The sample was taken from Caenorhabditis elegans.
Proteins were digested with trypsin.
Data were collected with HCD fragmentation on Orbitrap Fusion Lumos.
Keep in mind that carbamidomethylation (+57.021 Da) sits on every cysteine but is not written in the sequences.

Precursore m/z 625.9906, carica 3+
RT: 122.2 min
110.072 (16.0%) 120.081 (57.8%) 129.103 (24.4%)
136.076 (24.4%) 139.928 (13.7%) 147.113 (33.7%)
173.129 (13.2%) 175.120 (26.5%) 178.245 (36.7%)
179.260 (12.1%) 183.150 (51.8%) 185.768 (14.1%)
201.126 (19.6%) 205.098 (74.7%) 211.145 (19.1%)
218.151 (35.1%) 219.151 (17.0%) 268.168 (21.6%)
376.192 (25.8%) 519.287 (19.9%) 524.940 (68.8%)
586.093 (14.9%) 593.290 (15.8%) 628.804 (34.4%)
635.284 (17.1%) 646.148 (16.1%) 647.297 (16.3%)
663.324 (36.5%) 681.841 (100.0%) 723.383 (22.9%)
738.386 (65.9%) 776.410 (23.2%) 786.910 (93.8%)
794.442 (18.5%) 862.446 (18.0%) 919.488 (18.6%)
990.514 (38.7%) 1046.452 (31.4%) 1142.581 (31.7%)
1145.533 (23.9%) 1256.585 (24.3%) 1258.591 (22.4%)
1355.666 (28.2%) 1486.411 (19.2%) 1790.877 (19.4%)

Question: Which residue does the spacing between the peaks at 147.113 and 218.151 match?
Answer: That is a gap of 71.038, so it matches alanine (A) (residue mass 71.037).

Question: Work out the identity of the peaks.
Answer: 147.113 (y1), 218.151 (y2), 519.287 (y5), 723.383 (y7), 1142.581 (y12), 681.841 (y14^2), 738.386 (y15^2), 786.910 (y16^2), 524.940 (y16^3), 205.098 (b2), 129.103 (y1-H2O), 201.126 (y2-NH3), 183.150 (internal PL-CO), 211.145 (internal PL), 268.168 (internal PLG), 110.072 (imm(H)), 120.081 (imm(F)), 136.076 (imm(Y))

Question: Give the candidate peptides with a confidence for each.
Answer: FGVPLGYGGPHAGFMAVAK, 0.99